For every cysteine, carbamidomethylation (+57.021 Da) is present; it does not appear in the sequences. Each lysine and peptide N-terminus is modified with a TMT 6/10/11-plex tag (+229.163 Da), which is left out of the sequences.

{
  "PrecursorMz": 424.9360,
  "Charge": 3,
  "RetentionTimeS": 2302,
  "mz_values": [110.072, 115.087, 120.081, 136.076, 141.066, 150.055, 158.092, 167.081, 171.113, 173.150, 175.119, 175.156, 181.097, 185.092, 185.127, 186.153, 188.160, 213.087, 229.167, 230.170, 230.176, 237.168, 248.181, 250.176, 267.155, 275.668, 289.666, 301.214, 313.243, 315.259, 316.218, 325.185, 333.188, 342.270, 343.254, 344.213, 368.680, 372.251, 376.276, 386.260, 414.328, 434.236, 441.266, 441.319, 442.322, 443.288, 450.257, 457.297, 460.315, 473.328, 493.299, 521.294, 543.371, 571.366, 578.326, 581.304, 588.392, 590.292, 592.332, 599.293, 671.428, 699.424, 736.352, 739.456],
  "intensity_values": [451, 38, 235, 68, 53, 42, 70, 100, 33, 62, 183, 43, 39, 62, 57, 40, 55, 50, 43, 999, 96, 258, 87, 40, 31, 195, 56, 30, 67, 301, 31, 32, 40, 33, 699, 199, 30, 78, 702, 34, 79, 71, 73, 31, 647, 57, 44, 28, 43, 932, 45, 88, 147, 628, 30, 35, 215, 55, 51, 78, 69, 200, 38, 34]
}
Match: IVEQTPK - 0.98
Modifications: only the fixed ones
Molecular formula: C52[13C]8H103N11[15N]2O16
Monoisotopic mass: 1271.7855 Da
Error: +0.5 ppm
Share of listed intensity explained: 60%
Bond coverage: 6 of 6
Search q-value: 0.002
Protein's organism: Homo sapiens
Interpreted peaks: 230.170 (intact tag); 237.168 (y2(2+)); 315.259 (a1); 343.254 (b1); 376.276 (y1); 414.328 (a2); 442.322 (b2); 473.328 (y2); 543.371 (a3); 571.366 (b3); 671.428 (a4); 699.424 (b4)

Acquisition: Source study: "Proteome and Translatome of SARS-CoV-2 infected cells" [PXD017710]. Taxonomy: Homo sapiens. Sample conditions: run type: fraction series; material: cells; fraction: 5. Proteins were cut into peptides with trypsin. Acquisition: HCD on Q Exactive HF.